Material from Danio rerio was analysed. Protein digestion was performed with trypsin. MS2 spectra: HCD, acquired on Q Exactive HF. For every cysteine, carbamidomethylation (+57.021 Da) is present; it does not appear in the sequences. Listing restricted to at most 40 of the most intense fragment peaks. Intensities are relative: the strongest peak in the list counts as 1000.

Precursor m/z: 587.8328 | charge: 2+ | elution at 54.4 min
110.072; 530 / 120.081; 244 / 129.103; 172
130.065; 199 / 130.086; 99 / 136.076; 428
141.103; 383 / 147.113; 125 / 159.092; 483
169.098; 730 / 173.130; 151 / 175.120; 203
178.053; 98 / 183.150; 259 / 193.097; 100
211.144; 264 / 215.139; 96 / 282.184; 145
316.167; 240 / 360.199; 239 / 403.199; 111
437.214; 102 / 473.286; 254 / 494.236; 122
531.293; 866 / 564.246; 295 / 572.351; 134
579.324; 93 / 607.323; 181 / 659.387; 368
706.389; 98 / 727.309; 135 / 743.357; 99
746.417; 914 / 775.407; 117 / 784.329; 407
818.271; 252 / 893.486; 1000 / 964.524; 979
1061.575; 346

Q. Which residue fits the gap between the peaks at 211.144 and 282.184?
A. Taking the difference yields 71.040, in agreement with alanine (A), residue mass 71.037.

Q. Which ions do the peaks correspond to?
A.
y1 +R: 175.12
y3 +GQ: 360.20
y4 +I: 473.29
y5 +V: 572.35
y6 +S: 659.39
y7 +S: 746.42
y8 +F: 893.49
y9 +A: 964.52
y10 +P: 1061.58
y10++: 531.29
b2 +IP: 211.14
b3 +A: 282.18
a2: 183.15
prec-NH3++: 579.32
PA-CO internal: 141.10
PA internal: 169.10
PAF internal: 316.17
PAFS internal: 403.20
immonium F: 120.08

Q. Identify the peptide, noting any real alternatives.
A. IPAFSSVIGQR - 99%

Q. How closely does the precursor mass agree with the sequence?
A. By calculation the m/z is 587.8326, which means an error of +0.4 ppm.

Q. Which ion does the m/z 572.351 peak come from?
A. m/z 572.351 is labelled y5, which refers to the last 5 residues (VIGQR), charge 1+.

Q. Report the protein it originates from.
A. Meprin A subunit (mep1bb, E7FDT4), residues 240 to 250.